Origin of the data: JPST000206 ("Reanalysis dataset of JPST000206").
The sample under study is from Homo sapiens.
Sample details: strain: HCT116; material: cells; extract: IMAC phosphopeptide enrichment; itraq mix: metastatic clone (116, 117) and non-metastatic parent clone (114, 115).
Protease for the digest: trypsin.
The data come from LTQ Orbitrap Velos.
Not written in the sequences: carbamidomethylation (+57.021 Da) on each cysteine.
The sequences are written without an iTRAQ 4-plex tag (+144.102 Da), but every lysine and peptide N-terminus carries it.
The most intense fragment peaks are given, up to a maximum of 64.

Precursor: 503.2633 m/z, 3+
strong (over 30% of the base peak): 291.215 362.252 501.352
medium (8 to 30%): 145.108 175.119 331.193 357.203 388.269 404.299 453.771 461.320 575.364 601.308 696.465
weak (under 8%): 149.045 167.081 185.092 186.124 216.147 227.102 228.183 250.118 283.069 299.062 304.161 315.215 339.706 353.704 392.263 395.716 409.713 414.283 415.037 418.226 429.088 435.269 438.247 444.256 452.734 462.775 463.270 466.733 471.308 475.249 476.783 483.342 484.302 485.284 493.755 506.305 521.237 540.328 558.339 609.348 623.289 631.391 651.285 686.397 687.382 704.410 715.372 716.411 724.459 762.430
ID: AVPQS[Phospho]PENVAK
Confidence: 99%
Lower-ranked matches: -
Monoisotopic mass: 1506.7687 Da; Precursor error: -0.4 ppm; Cleavages seen: 8 of 10; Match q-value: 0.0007; Precursor neutral mass: 1506.768 Da; Residues whose order the peaks leave open: P3-Q4, S5-P6
Ions assigned:
- y1, 291.215
- y2, 362.252
- y3, 461.320
- y4, 575.364
- y5, 704.410
- b1, 216.147
- b2, 315.215
- b4, 540.328
- y4-NH3, 558.339
- y5-H2O, 686.397
- y5-NH3, 687.382
- b5-H3PO4, 609.348
- intact tag, 145.108